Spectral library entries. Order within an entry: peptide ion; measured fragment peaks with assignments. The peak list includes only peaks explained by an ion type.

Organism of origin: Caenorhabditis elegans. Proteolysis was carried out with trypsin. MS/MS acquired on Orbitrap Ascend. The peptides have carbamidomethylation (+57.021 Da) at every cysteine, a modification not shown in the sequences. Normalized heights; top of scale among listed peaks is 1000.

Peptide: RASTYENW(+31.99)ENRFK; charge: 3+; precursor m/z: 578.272
1) 102.055 / 208 E immonium
2) 120.081 / 100 F immonium
3) 129.102 / 199 y1-H2O
4) 130.086 / 108 y1-NH3
5) 136.076 / 767 Y immonium
6) 147.113 / 239 y1
7) 282.666 / 178 y4++
8) 388.229 / 82 a4
9) 398.213 / 116 b4-H2O
10) 416.225 / 762 b4
11) 447.709 / 154 y6-NH3++
12) 504.729 / 85 y7-NH3++
13) 513.243 / 289 y7++
14) 564.325 / 341 y4
15) 572.270 / 337 precursor-H2O+++
16) 572.599 / 1000 precursor-NH3+++
17) 675.353 / 90 y5-H2O
18) 693.369 / 424 y5
19) 708.331 / 902 b6
20) 711.804 / 88 b11-NH3++
21) 720.319 / 481 b11++
22) 779.853 / 123 y12-H2O++
23) 793.852 / 239 b12++
24) 822.375 / 344 b7
25) 894.409 / 181 y6-NH3
26) 911.435 / 272 y6
27) 1008.450 / 200 y7-NH3
28) 1025.478 / 472 y7
29) 1040.439 / 92 b8
30) 1137.501 / 97 y8-NH3
31) 1154.513 / 131 y8
32) 1169.481 / 89 b9
Assignment confidence: 90%